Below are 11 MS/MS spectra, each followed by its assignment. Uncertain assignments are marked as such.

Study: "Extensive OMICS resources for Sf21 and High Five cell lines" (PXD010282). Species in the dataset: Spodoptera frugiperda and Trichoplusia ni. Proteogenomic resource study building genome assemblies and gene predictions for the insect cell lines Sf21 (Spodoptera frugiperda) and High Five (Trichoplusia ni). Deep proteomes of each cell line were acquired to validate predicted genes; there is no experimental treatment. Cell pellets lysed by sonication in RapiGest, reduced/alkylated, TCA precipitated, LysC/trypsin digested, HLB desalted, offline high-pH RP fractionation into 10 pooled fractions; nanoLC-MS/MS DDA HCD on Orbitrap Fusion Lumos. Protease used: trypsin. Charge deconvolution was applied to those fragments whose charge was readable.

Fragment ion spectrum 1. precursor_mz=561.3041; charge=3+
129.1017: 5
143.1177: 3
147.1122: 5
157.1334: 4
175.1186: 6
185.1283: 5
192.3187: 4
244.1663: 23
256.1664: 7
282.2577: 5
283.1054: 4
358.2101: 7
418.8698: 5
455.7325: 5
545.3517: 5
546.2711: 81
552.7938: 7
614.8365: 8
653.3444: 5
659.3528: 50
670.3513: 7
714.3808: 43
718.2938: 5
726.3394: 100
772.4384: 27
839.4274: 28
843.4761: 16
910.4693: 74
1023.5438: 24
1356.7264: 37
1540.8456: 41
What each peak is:
y1 147.1122
y2 244.1663
y3 358.2101
y5 546.2711
y6 659.3528
y7 772.4384
y8 843.4761
b6 726.3394
b7 839.4274
b8 910.4693
b8^2 455.7325
b9 1023.5438
y1-H2O 129.1017
b3-H2O^2 175.1186
IA-CO internal 157.1334
IA internal 185.1283
Matches: {"RIPDEDIALLGMNPK": "very high"}
Mods: none
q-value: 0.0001
Observed mass: 1680.890 Da

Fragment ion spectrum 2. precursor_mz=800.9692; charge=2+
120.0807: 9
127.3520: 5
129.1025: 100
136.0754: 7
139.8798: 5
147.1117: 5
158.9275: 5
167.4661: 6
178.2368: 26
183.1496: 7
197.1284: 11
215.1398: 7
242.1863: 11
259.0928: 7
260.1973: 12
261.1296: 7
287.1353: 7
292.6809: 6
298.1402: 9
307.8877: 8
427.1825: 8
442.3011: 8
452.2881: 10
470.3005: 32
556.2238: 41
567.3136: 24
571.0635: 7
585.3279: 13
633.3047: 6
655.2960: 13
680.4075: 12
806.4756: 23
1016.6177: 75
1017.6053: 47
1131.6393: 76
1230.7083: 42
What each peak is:
y1 147.1117
y2 260.1973
y7 806.4756
y9 1016.6177
y10 1131.6393
y11 1230.7083
b4 470.3005
b5 585.3279
y1-H2O 129.1025
y2-H2O 242.1863
b4-H2O 452.2881
b5-H2O 567.3136
a2 215.1398
a4 442.3011
TGQ internal 287.1353
immonium F 120.0807
Matches: {"ELKVDPITGQFLLK": "high"}
Mods: none
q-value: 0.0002
Observed mass: 1599.924 Da

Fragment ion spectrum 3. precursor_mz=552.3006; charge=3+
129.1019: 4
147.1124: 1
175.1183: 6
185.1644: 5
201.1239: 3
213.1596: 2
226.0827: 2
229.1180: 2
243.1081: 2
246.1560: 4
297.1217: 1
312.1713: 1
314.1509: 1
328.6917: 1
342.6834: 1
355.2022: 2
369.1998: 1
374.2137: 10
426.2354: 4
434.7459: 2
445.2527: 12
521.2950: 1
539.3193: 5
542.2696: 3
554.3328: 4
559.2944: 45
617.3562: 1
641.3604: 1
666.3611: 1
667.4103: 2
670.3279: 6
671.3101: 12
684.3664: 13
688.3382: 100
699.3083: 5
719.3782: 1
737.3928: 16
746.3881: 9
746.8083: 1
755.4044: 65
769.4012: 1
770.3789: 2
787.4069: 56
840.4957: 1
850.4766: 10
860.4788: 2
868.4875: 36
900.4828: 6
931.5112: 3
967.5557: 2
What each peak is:
y1 175.1183
y2 246.1560
y3 374.2137
y4 445.2527
y5 559.2944
y6 688.3382
y7 787.4069
y8 900.4828
b7 684.3664
b7^2 342.6834
b8 755.4044
b9 868.4875
b9^2 434.7459
b10 967.5557
y5-NH3 542.2696
y6-H2O 670.3279
y6-NH3 671.3101
y7-H2O 769.4012
y7-NH3 770.3789
b7-H2O 666.3611
b8-H2O 737.3928
b8-H2O^2 369.1998
b9-H2O 850.4766
b9-NH3^2 426.2354
a9 840.4957
LV-CO internal 185.1644
SI internal 201.1239
LV internal 213.1596
VE internal 229.1180
PSIGAL internal 539.3193
Matches: {"NSKPSIGALVENAQAR": "very high"}
Mods: none
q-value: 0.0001
Observed mass: 1653.880 Da

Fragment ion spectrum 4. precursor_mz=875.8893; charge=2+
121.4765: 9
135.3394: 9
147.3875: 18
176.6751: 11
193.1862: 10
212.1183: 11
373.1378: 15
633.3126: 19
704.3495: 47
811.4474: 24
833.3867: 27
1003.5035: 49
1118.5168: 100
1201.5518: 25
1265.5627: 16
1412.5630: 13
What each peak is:
y5 633.3126
y10 1118.5168
y11 1265.5627
y11-CH4SO 1201.5518
NEE internal 373.1378
Matches: {"LNEEM[Oxidation]EGLEGGQWSR": "low"}
Observed mass: 1749.764 Da

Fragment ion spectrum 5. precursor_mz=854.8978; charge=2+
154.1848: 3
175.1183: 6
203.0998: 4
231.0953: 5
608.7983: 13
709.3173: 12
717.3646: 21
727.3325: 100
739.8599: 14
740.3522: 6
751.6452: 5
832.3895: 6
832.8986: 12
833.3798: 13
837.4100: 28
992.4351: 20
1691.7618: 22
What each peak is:
y1 175.1183
y6 717.3646
y7 832.3895
y10^2 608.7983
y12^2 739.8599
b2 231.0953
b8 992.4351
a2 203.0998
Matches: {"TEFDREVDNNSINR": "high"}
Mods: none
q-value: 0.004
Observed mass: 1707.781 Da

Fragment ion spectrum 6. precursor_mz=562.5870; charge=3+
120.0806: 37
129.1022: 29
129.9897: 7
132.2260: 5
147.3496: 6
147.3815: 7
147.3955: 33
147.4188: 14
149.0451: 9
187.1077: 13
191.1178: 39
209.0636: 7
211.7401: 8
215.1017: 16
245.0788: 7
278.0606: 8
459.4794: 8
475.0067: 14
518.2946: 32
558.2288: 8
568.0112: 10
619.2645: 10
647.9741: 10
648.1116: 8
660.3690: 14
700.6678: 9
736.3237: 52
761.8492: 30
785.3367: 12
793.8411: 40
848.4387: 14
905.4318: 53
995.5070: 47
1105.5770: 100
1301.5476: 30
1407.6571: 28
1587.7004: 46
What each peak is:
y10 1301.5476
y12^2 736.3237
y13^2 793.8411
b2 215.1017
y12-CH4SO 1407.6571
y13-NH3^2 785.3367
a2 187.1077
Matches: {"VDGLNDDYKM[Oxidation]ESQR": "low"}
Observed mass: 1684.739 Da

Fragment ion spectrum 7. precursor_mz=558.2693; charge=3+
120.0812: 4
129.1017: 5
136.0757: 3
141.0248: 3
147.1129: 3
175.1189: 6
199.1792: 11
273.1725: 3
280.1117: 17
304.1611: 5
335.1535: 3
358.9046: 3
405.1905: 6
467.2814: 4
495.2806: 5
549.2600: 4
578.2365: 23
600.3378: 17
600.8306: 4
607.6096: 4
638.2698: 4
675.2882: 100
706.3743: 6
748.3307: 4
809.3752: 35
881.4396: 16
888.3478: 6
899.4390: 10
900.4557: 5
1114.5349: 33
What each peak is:
y1 175.1189
y2 335.1535
y4 578.2365
y5 675.2882
b4 495.2806
b8 899.4390
b8-H2O 881.4396
a4 467.2814
immonium Y 136.0757
Matches: {"MLIHPYGSVPNEC[Carbamidomethyl]R": "high"}
Mods: carbamidomethylation on C13
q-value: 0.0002
Observed mass: 1671.786 Da

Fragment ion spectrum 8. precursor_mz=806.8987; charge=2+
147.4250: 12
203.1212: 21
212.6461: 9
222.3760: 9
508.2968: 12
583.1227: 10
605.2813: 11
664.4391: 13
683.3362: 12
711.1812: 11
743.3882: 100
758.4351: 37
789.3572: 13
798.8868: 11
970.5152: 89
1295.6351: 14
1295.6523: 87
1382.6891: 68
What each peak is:
y6 758.4351
y8 970.5152
y11 1295.6523
y12 1382.6891
y12-NH3^2 683.3362
a2 203.1212
Matches: {"MVSPNNPDHLYVAR": "high"}
Mods: none
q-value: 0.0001
Observed mass: 1611.783 Da

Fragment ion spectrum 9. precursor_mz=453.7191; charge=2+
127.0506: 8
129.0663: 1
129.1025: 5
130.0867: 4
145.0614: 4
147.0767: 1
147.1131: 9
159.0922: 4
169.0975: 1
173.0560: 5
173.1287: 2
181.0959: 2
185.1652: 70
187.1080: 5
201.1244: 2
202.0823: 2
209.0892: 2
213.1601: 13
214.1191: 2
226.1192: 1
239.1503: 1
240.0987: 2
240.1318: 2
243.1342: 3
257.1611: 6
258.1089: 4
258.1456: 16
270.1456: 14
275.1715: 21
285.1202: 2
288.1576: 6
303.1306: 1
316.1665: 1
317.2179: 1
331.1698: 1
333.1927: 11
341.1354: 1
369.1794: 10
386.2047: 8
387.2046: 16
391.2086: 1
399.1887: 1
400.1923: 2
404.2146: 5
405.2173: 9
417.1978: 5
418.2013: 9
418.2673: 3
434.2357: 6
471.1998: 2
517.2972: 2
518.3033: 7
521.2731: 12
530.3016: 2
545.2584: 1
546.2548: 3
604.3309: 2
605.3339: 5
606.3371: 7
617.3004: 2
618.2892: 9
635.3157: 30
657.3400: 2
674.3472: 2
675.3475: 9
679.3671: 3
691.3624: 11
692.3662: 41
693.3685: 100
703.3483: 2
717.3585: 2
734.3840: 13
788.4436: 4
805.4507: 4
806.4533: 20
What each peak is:
y1 147.1131
y2 333.1927
y3 434.2357
y4 521.2731
y5 635.3157
y6 734.3840
b2 173.0560
y1-H2O 129.1025
y1-NH3 130.0867
y2-NH3 316.1665
y5-H2O 617.3004
y5-NH3 618.2892
y6-NH3 717.3585
a2 145.0614
immonium W 159.0922
Matches: {"GDVNSTWK": "very high"}
Mods: none
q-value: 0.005
Observed mass: 905.424 Da

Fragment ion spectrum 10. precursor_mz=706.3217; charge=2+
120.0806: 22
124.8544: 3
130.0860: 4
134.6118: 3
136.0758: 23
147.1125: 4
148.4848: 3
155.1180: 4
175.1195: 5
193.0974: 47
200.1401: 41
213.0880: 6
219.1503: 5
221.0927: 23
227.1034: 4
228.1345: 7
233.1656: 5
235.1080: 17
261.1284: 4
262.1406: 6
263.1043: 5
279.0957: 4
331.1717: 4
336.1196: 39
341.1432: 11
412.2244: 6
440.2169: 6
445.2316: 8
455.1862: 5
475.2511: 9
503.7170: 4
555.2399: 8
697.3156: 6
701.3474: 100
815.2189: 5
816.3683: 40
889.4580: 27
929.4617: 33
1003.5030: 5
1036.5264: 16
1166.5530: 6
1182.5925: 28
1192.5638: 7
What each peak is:
y1 147.1125
y2 262.1406
y4 475.2511
y6 701.3474
y7 816.3683
y8 929.4617
b2 221.0927
b3 336.1196
y1-NH3 130.0860
a2 193.0974
precursor-H2O^2 697.3156
DP internal 213.0880
PE internal 227.1034
DF-CO internal 235.1080
DF internal 263.1043
YD internal 279.0957
PEN internal 341.1432
PENV internal 440.2169
PENVD internal 555.2399
immonium F 120.0806
immonium Y 136.0758
Matches: {"GYDFLDPENVDK": "very high"}
Mods: none
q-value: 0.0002
Observed mass: 1410.629 Da

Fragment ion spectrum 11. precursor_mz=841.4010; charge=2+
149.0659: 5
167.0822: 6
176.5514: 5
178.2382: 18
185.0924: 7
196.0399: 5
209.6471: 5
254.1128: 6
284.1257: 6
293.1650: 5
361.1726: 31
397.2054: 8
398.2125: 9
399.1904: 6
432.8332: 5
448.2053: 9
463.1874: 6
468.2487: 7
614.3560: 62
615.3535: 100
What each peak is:
y4 361.1726
y5 448.2053
b4 463.1874
b4-CH4SO 399.1904
Matches: {"M[Oxidation]SLDTSGVSQVLSPSAS": "low"}
Observed mass: 1680.787 Da